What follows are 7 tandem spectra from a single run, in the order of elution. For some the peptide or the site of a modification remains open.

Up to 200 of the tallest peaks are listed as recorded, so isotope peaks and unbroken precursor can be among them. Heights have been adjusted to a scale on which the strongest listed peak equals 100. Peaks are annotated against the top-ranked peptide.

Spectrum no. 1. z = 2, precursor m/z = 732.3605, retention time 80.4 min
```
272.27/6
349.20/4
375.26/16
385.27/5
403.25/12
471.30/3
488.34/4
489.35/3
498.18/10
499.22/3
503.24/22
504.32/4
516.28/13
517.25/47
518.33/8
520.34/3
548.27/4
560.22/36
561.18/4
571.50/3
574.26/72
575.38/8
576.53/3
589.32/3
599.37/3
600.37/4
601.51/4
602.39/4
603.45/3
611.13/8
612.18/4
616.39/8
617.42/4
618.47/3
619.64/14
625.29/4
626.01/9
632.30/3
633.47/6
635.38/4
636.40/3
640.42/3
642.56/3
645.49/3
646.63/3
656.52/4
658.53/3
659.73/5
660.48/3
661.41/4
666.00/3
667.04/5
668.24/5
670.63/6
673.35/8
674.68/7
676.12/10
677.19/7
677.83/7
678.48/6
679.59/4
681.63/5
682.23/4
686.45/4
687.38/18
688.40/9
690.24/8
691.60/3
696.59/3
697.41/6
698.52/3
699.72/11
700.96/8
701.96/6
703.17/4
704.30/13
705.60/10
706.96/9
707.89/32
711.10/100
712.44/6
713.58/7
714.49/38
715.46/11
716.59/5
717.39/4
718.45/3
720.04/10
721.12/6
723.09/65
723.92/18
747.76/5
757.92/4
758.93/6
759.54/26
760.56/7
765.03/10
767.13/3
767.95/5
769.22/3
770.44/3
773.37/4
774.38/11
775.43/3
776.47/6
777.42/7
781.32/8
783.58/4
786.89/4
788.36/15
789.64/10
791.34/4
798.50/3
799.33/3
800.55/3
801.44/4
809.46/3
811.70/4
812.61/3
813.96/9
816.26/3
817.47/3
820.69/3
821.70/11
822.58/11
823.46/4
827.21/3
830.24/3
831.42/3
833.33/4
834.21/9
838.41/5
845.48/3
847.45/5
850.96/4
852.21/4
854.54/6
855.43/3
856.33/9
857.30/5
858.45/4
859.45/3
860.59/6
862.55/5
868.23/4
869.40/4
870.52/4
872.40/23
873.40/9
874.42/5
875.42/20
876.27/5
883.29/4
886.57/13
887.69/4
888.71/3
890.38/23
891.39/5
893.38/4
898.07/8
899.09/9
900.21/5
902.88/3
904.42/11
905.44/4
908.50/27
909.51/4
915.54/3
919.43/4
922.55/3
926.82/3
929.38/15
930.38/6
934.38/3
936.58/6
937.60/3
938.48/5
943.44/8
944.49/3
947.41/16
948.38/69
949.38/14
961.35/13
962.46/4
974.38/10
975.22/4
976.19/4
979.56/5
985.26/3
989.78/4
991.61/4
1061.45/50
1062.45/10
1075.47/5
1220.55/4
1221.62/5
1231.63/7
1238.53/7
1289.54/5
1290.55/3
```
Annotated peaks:
349.20	y2
517.25	y4
574.26	y5
687.38	y6
788.36	y7
948.38	y8
1061.45	y9
403.25	b4
516.28	b5
890.38	b8
947.41	b9
1289.54	b12
498.18	b5-H2O
872.40	b8-H2O
929.38	b9-H2O
723.09	prec-H2O++
518.33	y4 isotope
575.38	y5 isotope
688.40	y6 isotope
873.40	b8-H2O isotope
891.39	b8 isotope
949.38	y8 isotope
1062.45	y9 isotope
1290.55	b12 isotope
Interpretation: MTGIIC[Carbamidomethyl]TIGPAC[Propionamide]R - 0.70

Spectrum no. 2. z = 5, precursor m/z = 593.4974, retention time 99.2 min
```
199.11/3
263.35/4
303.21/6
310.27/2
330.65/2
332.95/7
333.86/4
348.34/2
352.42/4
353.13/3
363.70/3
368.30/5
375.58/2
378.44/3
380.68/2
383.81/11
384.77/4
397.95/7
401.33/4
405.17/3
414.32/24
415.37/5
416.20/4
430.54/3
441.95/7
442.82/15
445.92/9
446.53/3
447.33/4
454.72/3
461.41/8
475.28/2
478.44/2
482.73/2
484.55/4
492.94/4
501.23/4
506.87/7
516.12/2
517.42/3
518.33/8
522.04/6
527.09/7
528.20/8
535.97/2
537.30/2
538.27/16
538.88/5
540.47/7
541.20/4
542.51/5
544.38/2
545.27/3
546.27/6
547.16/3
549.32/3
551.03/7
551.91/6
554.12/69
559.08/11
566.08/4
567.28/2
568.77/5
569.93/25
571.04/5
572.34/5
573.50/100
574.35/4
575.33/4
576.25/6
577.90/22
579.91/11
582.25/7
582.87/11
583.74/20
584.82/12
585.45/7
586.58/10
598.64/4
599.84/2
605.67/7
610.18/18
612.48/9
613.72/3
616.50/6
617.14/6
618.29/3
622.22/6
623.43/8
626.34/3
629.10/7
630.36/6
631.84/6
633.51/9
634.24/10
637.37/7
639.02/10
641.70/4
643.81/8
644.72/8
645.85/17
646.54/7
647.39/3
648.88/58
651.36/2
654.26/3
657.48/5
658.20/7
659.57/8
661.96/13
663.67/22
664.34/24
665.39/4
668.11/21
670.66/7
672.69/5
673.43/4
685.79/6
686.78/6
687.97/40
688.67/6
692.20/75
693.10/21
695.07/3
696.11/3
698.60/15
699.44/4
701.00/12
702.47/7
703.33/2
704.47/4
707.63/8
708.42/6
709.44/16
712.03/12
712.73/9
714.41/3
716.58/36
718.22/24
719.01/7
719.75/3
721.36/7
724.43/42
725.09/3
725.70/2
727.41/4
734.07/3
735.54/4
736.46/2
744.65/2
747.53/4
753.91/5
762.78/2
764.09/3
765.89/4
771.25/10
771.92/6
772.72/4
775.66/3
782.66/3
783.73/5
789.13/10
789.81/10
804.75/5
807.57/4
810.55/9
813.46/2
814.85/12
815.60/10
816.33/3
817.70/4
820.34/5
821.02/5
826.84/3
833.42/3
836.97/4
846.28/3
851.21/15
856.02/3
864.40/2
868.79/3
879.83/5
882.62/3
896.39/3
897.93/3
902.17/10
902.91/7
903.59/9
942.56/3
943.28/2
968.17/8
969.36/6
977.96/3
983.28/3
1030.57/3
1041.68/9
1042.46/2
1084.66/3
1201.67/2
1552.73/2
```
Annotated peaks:
414.32	y4
664.34	y6
707.63	y13++
771.25	y14++
814.85	y15++
643.81	y17+++
724.43	y20+++
199.11	b2
501.23	b5
851.21	b9
518.33	b11++
712.03	b14++
645.85	b19+++
1041.68	b20++
902.17	b26+++
810.55	b16-H2O++
415.37	y4 isotope
665.39	y6 isotope
Interpretation: TPC[Propionamide]GAVGHGALYHSQSPEAFFAHIPGIK - 0.65

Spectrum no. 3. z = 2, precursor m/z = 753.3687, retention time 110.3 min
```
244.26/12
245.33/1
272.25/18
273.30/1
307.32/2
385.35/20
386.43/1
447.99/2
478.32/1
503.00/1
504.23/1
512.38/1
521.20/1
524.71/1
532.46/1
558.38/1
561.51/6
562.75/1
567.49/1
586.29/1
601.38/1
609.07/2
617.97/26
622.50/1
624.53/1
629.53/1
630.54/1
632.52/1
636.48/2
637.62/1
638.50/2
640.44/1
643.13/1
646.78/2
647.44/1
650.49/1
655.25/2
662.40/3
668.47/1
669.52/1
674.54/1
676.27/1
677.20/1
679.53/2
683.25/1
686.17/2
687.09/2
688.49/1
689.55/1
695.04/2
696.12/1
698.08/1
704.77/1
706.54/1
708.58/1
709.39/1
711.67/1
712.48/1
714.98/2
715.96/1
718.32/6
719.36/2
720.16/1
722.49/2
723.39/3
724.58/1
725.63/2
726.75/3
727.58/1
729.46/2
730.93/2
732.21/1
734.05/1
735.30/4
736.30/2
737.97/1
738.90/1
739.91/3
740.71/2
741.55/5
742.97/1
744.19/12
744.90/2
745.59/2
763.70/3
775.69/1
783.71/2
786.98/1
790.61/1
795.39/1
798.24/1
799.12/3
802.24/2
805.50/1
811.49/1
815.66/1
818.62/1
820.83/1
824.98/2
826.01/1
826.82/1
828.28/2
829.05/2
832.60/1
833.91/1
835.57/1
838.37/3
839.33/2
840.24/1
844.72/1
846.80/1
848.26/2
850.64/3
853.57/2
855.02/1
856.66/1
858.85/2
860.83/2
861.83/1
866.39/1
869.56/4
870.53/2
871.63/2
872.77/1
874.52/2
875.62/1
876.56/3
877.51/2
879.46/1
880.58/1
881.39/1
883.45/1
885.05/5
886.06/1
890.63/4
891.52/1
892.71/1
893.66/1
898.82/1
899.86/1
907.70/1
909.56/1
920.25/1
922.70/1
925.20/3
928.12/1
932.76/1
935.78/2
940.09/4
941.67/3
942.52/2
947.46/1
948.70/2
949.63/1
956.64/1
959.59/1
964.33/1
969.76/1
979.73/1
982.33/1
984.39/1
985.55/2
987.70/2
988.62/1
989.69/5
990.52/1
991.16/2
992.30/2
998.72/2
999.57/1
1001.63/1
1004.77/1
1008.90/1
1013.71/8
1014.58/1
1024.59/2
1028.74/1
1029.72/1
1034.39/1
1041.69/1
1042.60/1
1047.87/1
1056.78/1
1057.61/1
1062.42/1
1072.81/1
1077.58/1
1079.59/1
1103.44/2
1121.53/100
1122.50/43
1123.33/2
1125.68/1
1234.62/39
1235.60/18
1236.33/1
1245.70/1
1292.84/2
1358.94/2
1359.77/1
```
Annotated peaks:
636.48	y5
723.39	y6
838.37	y7
1024.59	y8
1121.53	y9
561.51	y9++
1234.62	y10
617.97	y10++
272.25	b2
385.35	b3
985.55	b8
244.26	a2
744.19	prec-H2O++
386.43	b3 isotope
637.62	y5 isotope
724.58	y6 isotope
839.33	y7 isotope
1122.50	y9 isotope
1235.60	y10 isotope
Interpretation: [Carbamidomethyl]-TILPWDSDTIC[Carbamidomethyl]K - 0.65

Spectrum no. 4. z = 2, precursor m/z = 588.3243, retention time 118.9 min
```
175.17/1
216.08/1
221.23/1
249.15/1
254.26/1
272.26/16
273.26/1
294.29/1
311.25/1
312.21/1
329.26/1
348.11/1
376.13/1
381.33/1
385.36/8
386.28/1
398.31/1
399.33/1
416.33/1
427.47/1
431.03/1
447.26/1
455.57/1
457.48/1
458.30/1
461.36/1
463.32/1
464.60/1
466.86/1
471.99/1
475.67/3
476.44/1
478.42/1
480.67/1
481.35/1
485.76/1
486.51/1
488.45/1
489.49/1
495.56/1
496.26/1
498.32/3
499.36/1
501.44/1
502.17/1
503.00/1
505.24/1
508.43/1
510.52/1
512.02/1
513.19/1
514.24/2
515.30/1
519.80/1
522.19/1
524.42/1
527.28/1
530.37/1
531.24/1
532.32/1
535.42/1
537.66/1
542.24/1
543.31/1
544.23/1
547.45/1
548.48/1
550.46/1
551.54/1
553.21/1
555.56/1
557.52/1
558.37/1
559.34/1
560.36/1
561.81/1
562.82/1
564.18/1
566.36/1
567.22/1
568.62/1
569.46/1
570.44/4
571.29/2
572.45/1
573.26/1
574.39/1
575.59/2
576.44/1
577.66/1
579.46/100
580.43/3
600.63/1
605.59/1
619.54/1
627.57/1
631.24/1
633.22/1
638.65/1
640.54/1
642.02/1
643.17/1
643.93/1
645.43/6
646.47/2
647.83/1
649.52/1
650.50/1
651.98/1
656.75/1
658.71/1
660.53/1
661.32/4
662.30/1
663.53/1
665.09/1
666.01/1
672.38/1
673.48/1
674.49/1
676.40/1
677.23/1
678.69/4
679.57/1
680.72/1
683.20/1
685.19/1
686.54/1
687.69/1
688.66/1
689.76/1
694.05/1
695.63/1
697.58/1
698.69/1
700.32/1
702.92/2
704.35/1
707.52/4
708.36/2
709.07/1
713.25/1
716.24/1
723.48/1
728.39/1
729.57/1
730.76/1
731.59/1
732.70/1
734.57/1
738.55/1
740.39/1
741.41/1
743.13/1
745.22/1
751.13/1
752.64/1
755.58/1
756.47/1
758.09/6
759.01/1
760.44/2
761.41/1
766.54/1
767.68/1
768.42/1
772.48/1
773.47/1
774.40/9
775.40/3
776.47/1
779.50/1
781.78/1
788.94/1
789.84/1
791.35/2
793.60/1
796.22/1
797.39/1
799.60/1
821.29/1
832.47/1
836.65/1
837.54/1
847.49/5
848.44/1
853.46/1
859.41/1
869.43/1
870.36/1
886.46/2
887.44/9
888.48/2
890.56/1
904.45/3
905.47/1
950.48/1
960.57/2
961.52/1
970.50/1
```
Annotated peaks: no assignments
Interpretation: unassigned

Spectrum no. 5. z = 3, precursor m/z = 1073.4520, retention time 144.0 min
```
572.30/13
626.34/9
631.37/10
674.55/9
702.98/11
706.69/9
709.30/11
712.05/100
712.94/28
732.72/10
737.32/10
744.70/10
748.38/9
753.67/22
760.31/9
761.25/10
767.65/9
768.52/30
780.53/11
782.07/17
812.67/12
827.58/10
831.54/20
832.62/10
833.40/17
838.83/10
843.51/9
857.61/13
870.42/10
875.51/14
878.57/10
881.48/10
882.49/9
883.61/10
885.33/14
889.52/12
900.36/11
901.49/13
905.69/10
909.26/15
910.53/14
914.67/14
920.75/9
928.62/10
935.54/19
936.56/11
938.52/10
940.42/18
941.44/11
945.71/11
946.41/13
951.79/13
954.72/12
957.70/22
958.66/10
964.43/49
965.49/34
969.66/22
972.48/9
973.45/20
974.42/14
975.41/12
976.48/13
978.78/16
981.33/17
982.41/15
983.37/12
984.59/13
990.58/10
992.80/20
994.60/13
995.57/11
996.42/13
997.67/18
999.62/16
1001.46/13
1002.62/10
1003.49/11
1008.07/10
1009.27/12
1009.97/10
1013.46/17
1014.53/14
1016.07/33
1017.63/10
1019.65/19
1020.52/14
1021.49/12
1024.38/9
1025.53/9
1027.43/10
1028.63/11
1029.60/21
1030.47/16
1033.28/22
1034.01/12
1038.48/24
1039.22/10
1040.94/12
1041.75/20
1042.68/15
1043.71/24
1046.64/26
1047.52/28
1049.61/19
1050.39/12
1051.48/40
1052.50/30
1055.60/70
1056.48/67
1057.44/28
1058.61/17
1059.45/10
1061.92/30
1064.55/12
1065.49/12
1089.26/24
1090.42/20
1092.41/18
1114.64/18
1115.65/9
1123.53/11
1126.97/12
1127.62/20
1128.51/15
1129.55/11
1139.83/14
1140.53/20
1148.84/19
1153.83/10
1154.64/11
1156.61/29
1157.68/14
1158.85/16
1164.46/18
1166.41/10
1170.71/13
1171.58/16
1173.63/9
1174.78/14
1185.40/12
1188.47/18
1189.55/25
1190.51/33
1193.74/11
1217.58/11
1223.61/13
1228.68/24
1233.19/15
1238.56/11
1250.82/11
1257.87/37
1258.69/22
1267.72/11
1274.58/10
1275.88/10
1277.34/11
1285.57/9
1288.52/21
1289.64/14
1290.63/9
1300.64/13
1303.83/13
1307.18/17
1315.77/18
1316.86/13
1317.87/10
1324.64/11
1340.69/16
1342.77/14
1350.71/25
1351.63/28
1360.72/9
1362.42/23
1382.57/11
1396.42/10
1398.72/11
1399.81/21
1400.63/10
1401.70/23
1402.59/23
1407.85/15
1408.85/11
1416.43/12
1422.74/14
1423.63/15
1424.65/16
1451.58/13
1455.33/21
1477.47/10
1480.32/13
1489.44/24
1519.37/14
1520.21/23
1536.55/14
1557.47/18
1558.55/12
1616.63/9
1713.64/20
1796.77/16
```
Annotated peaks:
997.67	y16++
1127.62	b20++
1257.87	b22++
1399.81	b24++
Interpretation: TYGSDDDPNEEDSSTFSYKDM[Oxidation]IQRDER isolated at M+2 - 0.35

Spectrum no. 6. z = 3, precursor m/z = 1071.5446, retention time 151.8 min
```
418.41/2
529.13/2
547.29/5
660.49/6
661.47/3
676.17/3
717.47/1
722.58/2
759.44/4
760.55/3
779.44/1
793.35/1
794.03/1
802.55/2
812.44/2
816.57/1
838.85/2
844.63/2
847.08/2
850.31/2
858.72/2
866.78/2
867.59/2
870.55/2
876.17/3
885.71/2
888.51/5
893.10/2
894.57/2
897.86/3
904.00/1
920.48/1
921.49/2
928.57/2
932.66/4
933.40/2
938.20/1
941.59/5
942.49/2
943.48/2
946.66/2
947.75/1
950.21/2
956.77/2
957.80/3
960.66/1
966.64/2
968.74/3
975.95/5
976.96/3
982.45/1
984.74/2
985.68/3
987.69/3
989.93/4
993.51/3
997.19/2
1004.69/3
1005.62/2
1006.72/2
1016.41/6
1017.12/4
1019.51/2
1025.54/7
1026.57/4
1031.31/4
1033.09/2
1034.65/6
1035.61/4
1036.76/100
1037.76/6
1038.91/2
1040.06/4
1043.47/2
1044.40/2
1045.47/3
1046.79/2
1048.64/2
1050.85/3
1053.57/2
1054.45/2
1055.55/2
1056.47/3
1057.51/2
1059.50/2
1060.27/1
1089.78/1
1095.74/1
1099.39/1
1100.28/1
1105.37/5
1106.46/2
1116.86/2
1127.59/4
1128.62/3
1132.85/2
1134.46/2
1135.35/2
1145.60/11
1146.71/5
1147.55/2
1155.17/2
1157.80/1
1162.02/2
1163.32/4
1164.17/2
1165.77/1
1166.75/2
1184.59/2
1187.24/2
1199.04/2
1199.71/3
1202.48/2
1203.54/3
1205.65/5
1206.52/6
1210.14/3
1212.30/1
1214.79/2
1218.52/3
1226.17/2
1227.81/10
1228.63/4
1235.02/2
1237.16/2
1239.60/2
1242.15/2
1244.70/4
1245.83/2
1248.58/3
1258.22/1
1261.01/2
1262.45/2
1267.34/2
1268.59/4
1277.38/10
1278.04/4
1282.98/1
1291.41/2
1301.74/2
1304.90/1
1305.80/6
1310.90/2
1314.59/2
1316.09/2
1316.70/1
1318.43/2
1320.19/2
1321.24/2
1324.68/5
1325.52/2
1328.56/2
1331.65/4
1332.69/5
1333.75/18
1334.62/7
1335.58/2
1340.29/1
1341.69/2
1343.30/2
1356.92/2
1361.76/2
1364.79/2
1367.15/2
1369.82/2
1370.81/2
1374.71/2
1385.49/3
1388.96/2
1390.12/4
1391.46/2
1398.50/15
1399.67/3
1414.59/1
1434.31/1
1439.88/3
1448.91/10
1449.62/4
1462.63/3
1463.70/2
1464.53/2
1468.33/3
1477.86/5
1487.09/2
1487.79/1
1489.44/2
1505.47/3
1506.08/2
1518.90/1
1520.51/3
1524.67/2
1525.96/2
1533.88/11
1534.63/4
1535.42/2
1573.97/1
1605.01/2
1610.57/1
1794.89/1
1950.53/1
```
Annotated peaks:
418.41	y4
547.29	y5
660.49	y6
759.44	y7
888.51	y8
1145.60	y10
1244.70	y11
1331.65	y12
1004.69	y18++
1040.06	y19++
1237.16	y22++
1205.65	b11
941.59	b17++
1034.65	b19++
1227.81	b22++
1277.38	b23++
1333.75	b24++
1448.91	b26++
1533.88	b28++
1127.59	y10-H2O
1398.50	b25++ or y25++
661.47	y6 isotope
1146.71	y10 isotope
1245.83	y11 isotope
Interpretation: TDTVLPIH[Carbamidomethyl]AEAPAFTEMSVEQEVLETGIK - 0.30 / TDTVLPIHAE[Carbamidomethyl]APAFTEMSVEQEVLETGIK - 0.05

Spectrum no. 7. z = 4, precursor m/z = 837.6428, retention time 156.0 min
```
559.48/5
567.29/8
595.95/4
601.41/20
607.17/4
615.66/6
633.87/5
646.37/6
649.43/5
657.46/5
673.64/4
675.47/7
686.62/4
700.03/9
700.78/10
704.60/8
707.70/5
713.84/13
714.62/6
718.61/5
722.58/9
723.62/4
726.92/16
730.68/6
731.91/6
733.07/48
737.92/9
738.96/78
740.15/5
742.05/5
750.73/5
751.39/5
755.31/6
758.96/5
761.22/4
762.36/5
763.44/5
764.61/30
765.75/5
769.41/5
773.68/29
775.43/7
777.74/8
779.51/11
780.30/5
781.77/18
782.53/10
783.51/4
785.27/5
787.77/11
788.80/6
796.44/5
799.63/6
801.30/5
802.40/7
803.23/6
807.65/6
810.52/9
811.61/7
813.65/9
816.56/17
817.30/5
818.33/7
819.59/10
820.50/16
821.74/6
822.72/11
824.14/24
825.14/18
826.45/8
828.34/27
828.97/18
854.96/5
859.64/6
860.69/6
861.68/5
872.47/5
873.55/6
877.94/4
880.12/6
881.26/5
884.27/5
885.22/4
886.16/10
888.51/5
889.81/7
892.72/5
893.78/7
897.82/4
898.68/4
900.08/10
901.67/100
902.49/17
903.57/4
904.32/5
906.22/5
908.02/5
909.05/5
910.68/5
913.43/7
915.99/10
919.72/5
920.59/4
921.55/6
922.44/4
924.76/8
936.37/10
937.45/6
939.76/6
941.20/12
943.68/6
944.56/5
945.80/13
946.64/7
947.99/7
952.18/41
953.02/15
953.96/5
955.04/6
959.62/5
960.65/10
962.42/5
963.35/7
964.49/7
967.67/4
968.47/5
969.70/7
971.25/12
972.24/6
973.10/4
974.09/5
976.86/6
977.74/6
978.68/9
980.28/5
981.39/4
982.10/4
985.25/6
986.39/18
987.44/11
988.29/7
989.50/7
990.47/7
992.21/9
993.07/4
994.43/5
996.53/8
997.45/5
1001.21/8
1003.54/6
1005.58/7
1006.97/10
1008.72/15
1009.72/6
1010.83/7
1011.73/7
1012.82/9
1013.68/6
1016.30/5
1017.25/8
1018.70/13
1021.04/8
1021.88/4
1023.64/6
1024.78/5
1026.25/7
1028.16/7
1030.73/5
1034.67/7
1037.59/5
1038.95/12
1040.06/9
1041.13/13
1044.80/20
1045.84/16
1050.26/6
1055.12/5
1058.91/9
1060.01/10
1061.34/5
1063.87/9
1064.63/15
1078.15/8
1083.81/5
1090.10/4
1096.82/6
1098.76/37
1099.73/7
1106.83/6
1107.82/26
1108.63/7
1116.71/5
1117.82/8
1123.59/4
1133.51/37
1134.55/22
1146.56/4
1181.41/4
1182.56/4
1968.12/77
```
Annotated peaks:
649.43	y5
873.55	y7
986.39	y8
901.67	y15++
601.41	y15+++
952.18	y16++
1008.72	y17++
738.96	y19+++
1044.80	y26+++
822.72	b14++
1098.76	y19-H2O++
733.07	y19-H2O+++ or y19-NH3+++
Interpretation: N[Deamidated]TVEHIYEFPTLTPDEVEDMISHPFETR - 0.55 / NTVEHIYEFPTLTPDEVEDMISHPFETR isolated at M+1 - 0.35

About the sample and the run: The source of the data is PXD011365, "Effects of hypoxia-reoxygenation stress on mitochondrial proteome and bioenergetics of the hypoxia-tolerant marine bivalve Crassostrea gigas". The sample was sourced from Magallana gigas. Peptides were produced with trypsin as the protease. The method of fragmentation was CID. Fragment tolerance: 0.5 m/z.